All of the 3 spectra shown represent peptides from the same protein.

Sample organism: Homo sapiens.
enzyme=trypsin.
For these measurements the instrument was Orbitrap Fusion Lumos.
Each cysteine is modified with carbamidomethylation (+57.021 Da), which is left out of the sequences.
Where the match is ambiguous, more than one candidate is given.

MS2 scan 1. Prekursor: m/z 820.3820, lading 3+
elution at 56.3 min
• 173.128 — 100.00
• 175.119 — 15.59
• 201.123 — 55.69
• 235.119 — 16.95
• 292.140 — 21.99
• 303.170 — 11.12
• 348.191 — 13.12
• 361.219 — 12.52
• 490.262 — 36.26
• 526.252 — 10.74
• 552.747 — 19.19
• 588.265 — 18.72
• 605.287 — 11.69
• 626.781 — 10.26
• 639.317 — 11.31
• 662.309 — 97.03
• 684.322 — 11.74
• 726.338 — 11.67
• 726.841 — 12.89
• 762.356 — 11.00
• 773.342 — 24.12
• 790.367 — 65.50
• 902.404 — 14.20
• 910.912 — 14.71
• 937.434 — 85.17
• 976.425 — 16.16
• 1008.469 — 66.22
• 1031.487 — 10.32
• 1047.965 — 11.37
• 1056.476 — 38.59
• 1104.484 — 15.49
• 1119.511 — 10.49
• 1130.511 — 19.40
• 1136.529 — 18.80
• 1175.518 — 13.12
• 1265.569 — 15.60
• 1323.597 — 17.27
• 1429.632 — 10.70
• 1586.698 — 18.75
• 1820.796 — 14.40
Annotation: y1 175.119 | y3 361.219 | y4 490.262 | y5 605.287 | y6 662.309 | y7 790.367 | y8 937.434 | y9 1008.469 | y10 1136.529 | y11 1265.569 | y14 1586.698 | y16 1820.796 | y16^2 910.912 | y19^2 1056.476 | b2 201.123 | b3 348.191 | b6 639.317 | b12 1323.597 | b13^2 726.338 | y5-NH3 588.265 | y7-NH3 773.342 | y10-NH3 1119.511 | y16-NH3^2 902.404 | y19-NH3^2 1047.965 | a2 173.128 | internal HP 235.119 | internal PGH 292.140 | internal PGHPH 526.252 | b13^2 iso1 726.841
Best candidate: SLFPGHPHSAYEQAFQGDESVR (99%)

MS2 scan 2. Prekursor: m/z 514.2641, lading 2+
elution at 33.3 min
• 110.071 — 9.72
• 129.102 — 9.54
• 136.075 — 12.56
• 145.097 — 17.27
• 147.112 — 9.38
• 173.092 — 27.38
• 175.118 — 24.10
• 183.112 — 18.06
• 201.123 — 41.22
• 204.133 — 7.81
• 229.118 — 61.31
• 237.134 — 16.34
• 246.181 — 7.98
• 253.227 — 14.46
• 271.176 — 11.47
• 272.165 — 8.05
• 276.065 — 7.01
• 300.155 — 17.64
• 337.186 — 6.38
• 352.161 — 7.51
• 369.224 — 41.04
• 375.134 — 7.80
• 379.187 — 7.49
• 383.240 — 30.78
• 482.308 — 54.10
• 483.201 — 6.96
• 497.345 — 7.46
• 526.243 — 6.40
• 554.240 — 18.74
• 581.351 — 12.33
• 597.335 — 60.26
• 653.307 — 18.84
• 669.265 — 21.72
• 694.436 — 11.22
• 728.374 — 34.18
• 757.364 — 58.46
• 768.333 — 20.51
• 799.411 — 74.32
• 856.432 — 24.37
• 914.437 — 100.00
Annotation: y1 147.112 | y2 246.181 | y3 383.240 | y4 482.308 | y5 597.335 | y6 728.374 | y7 799.411 | y8 914.437 | b2 229.118 | b3 300.155 | y1-H2O 129.102 | a2 201.123 | internal VH 237.134 | internal DVH 352.161 | internal MDVH 483.201 | immonium H 110.071
Best candidate: IDAMDVHVK (99%)

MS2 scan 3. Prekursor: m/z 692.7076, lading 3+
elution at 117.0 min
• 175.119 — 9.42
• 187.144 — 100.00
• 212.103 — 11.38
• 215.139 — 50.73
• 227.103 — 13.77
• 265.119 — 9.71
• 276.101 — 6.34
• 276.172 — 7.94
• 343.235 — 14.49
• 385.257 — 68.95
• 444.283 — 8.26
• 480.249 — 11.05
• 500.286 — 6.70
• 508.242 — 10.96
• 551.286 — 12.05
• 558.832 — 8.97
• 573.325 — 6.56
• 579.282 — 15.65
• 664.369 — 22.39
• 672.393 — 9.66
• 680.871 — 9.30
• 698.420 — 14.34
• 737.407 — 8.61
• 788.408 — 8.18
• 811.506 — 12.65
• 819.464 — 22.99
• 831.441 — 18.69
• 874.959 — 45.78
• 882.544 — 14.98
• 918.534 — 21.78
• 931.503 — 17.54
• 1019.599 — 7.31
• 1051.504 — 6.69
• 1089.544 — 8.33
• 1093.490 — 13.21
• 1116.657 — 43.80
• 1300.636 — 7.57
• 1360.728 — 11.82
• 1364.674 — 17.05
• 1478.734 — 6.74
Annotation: y1 175.119 | y3 385.257 | y4 500.286 | y6 698.420 | y7 811.506 | y8 882.544 | y9 1019.599 | y10 1116.657 | y10^2 558.832 | y12 1360.728 | y12^2 680.871 | y13^2 737.407 | y16^2 874.959 | y17^2 931.503 | b2 215.139 | b8 831.441 | a2 187.144 | internal EP 227.103 | internal SGM 276.101
Best candidate: TLISGMIDEPHAIVVDPLR (99%)
Probable co-eluting peptide: FKPSYVHSFGLTPNYIVFVETPVK (4+), giving b2 276.172 | y3 343.235 | y4 444.283 | y5 573.325 | y6 672.393 | y7 819.464 | y8 918.534

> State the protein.
Prolow-density lipoprotein receptor-related protein 1 (LRP1, Q07954).